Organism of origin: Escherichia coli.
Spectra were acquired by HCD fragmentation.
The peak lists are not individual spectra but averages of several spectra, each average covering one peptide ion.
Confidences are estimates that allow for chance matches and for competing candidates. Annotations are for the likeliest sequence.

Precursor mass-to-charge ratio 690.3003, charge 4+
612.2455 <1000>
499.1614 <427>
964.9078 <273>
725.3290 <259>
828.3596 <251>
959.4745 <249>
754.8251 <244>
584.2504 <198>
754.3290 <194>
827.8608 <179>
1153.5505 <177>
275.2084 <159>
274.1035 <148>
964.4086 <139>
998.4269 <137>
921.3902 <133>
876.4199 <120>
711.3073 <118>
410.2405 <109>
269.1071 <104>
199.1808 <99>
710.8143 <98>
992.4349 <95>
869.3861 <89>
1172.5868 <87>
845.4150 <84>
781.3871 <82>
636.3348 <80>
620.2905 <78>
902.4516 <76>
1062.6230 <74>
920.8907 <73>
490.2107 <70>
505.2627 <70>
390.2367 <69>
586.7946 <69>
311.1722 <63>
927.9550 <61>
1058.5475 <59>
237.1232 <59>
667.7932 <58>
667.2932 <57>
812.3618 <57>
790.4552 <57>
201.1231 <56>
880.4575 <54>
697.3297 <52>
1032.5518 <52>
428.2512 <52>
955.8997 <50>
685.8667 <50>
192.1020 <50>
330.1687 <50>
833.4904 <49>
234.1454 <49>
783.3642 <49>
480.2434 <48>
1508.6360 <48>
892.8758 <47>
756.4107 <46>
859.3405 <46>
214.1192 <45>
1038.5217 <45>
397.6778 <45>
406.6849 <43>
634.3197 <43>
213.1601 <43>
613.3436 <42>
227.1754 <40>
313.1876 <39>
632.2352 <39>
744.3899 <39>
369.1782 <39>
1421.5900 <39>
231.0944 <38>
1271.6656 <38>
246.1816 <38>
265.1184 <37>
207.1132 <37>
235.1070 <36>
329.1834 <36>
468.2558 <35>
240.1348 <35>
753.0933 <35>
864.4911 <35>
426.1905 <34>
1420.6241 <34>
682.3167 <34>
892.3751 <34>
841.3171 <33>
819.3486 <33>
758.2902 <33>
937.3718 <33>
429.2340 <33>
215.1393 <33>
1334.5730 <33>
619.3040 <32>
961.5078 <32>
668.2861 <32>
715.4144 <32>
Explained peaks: 612.25 -> b(5); 499.16 -> b(4); 964.91 -> y(17)-H2O^2; 725.33 -> b(6); 754.83 -> y(13)-H2O^2; 584.25 -> a(5); 275.21 -> y(2); 274.10 -> internal SGE; 998.43 -> b(9); 876.42 -> y(7); 269.11 -> b(2); 199.18 -> internal II-CO; 869.39 -> b(8); 505.26 -> y(4); 390.24 -> y(3); 812.36 -> b(7); 201.12 -> internal IS; 697.33 -> a(6); 397.68 -> b(7)-H2O^2; 406.68 -> b(7)^2; 227.18 -> internal II; 207.11 -> internal FS-CO; 235.11 -> internal FS; 426.19 -> b(8)-H2O^2; 429.23 -> internal DIIS; 619.30 -> y(5)
Best match: HMDDIISGEFSSGMM[+15.9949]A[+42.0470]DWANDDKK
Est. probability: 0.80
Close rivals: HMDDIISGEFSSGM[+15.9949]MA[+42.0470]DWANDDKK 0.15
Localization is not certain.
Source protein: Ketol-acid reductoisomerase (NADP(+)) (ilvC, P05793)
Protein's organism: Escherichia coli